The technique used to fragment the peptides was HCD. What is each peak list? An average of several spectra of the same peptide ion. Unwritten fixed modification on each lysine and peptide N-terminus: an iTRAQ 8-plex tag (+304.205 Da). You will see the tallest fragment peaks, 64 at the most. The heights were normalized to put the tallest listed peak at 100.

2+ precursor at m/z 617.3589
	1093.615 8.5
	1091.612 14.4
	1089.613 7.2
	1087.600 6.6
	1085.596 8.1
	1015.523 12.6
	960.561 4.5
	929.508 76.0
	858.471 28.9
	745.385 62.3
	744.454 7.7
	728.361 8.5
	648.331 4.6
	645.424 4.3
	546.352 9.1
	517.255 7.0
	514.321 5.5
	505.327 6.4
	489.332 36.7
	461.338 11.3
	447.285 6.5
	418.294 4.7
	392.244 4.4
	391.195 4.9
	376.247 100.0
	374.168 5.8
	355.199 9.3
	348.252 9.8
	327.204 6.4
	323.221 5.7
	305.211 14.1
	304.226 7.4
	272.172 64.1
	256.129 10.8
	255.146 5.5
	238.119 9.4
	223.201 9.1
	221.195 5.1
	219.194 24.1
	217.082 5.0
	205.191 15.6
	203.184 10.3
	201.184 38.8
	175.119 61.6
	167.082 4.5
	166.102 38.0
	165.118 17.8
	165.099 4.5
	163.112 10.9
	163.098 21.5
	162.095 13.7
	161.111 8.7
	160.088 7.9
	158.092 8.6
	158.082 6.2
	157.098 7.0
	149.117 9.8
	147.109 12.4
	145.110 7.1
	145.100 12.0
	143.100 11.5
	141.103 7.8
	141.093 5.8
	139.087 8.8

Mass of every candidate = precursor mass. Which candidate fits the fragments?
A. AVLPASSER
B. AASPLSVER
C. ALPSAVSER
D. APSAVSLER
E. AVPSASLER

Option C. Count the b and y ions that match: 4 for A, 5 for B, 8 for C, 3 for D and 3 for E.

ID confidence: confident, 99%
Assignments: 158.092 -> y1-17 | 175.119 -> y1 | 238.119 -> PSA-18 internal | 256.129 -> PSA internal | 305.211 -> intact tag | 348.252 -> a1 | 355.199 -> PSAV internal | 374.168 -> y3-17 | 376.247 -> b1 | 391.195 -> y3 | 461.338 -> a2 | 489.332 -> b2 | 648.331 -> y6 | 728.361 -> y7-17 | 744.454 -> b5 | 745.385 -> y7 | 858.471 -> y8